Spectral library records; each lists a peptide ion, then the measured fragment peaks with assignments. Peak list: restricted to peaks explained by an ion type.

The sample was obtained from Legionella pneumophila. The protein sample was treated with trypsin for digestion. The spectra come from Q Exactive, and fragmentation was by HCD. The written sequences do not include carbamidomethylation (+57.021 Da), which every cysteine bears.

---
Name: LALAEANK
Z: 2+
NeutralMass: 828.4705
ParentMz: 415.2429
peak_list:
  - [129.102, 0.179, "y1-H2O"]
  - [130.086, 0.026, "y1-NH3"]
  - [147.113, 0.071, "y1"]
  - [157.134, 1.000, "a2"]
  - [158.093, 0.030, "int(AN-CO)"]
  - [173.092, 0.015, "int(AE-CO)"]
  - [185.129, 0.825, "b2"]
  - [186.088, 0.053, "int(AN)"]
  - [201.087, 0.075, "int(AE)"]
  - [244.129, 0.068, "y2-NH3"]
  - [256.166, 0.030, "int(ALA)"]
  - [261.156, 0.209, "y2"]
  - [272.124, 0.059, "int(AEA)"]
  - [297.119, 0.029, "int(EAN-H2O)"]
  - [298.213, 0.049, "b3"]
  - [314.171, 0.056, "int(LAE)"]
  - [315.130, 0.061, "int(EAN)"]
  - [315.166, 0.033, "y3-NH3"]
  - [323.182, 0.028, "y6^2+"]
  - [332.193, 0.218, "y3"]
  - [385.208, 0.054, "int(ALAE)"]
  - [386.167, 0.036, "int(AEAN)"]
  - [443.225, 0.076, "y4-H2O"]
  - [461.236, 0.242, "y4"]
  - [532.273, 0.622, "y5"]
  - [645.357, 0.865, "y6"]
  - [716.394, 0.477, "y7"]
Confidence in the match: confident, 99%

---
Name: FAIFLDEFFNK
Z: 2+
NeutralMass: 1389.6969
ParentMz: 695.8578
peak_list:
  - [102.055, 0.029, "imm(E)"]
  - [120.081, 1.000, "imm(F)"]
  - [129.102, 0.157, "y1-H2O"]
  - [130.086, 0.030, "y1-NH3"]
  - [147.113, 0.077, "y1"]
  - [157.134, 0.068, "int(AI-CO)"]
  - [185.129, 0.082, "int(AI)"]
  - [191.118, 0.432, "a2"]
  - [201.124, 0.083, "int(LD-CO)"]
  - [219.113, 0.739, "b2"]
  - [229.118, 0.068, "int(LD)"]
  - [244.129, 0.032, "y2-NH3"]
  - [245.077, 0.033, "int(DE)"]
  - [261.156, 0.158, "y2"]
  - [277.118, 0.025, "int(EF)"]
  - [295.144, 0.030, "int(FF)"]
  - [332.197, 0.206, "b3"]
  - [358.160, 0.062, "int(LDE)"]
  - [376.187, 0.032, "int(FLD)"]
  - [391.197, 0.025, "y3-NH3"]
  - [392.145, 0.114, "int(DEF)"]
  - [408.224, 0.177, "y3"]
  - [479.265, 0.057, "b4"]
  - [505.230, 0.056, "int(FLDE)"]
  - [555.293, 0.137, "y4"]
  - [684.335, 0.092, "y5"]
  - [799.362, 0.298, "y6"]
  - [912.446, 0.288, "y7"]
  - [1059.515, 0.455, "y8"]
  - [1172.597, 0.125, "y9"]
Confidence in the match: confident, 99%

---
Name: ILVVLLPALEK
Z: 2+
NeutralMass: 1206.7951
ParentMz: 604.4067
peak_list:
  - [129.102, 0.044, "y1-H2O"]
  - [147.113, 0.028, "y1"]
  - [169.097, 0.044, "int(PA)"]
  - [171.149, 0.225, "int(VV-CO)"]
  - [185.165, 0.081, "int(LV-CO)"]
  - [199.144, 0.158, "int(VV)"]
  - [199.181, 0.752, "a2"]
  - [213.160, 0.103, "int(LV)"]
  - [227.175, 1.000, "b2"]
  - [276.155, 0.040, "y2"]
  - [282.181, 0.090, "int(LPA)"]
  - [312.228, 0.184, "int(LVV)"]
  - [326.244, 0.317, "b3"]
  - [389.240, 0.069, "y3"]
  - [395.265, 0.032, "int(LLPA)"]
  - [397.317, 0.060, "a4"]
  - [411.223, 0.120, "int(PALE)"]
  - [425.312, 0.131, "b4"]
  - [538.397, 0.031, "b5"]
  - [539.320, 0.036, "y5-H2O"]
  - [557.329, 0.842, "y5"]
  - [652.403, 0.027, "y6-H2O"]
  - [670.414, 0.295, "y6"]
  - [783.498, 0.464, "y7"]
  - [882.566, 0.450, "y8"]
  - [981.635, 0.408, "y9"]
  - [1094.720, 0.028, "y10"]
Confidence in the match: confident, 99%

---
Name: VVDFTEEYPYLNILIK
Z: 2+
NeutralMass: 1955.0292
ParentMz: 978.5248
peak_list:
  - [120.081, 0.109, "imm(F)"]
  - [129.102, 0.041, "y1-H2O"]
  - [130.086, 0.041, "y1-NH3"]
  - [147.113, 0.114, "y1"]
  - [171.149, 0.392, "a2"]
  - [199.144, 0.257, "b2"]
  - [215.103, 0.043, "int(VD)"]
  - [228.134, 0.040, "int(LN)"]
  - [231.098, 0.074, "int(TE)"]
  - [231.113, 0.045, "int(FT-H2O)"]
  - [235.108, 0.102, "int(DF-CO)"]
  - [249.123, 0.051, "int(FT)"]
  - [259.093, 0.045, "int(EE)"]
  - [260.197, 0.089, "y2"]
  - [263.103, 0.092, "int(DF)"]
  - [314.171, 0.543, "b3"]
  - [341.218, 0.071, "int(LNI)"]
  - [346.140, 0.143, "int(DFT-H2O)"]
  - [360.140, 0.101, "int(TEE)"]
  - [362.171, 0.058, "int(VDF)"]
  - [364.150, 0.092, "int(DFT)"]
  - [373.281, 0.119, "y3"]
  - [374.207, 0.055, "int(PYL)"]
  - [433.245, 0.121, "a4"]
  - [454.303, 0.043, "int(LNIL)"]
  - [461.239, 0.042, "b4"]
  - [463.219, 0.080, "int(VDFT)"]
  - [486.365, 0.077, "y4"]
  - [488.251, 0.128, "int(PYLN)"]
  - [493.193, 0.061, "int(DFTE)"]
  - [507.209, 0.043, "int(FTEE)"]
  - [544.278, 0.055, "b5-H2O"]
  - [562.287, 0.054, "b5"]
  - [600.408, 0.150, "y5"]
  - [601.335, 0.174, "int(PYLNI)"]
  - [691.330, 0.049, "b6"]
  - [713.493, 0.080, "y6"]
  - [714.419, 0.159, "int(PYLNIL)"]
  - [802.362, 0.042, "b7-H2O"]
  - [820.373, 0.056, "b7"]
  - [876.557, 0.044, "y7"]
  - [973.609, 1.000, "y8"]
  - [1136.672, 0.415, "y9"]
  - [1265.716, 0.233, "y10"]
  - [1394.758, 0.188, "y11"]
  - [1495.805, 0.180, "y12"]
  - [1757.901, 0.041, "y14"]
Confidence in the match: confident, 99%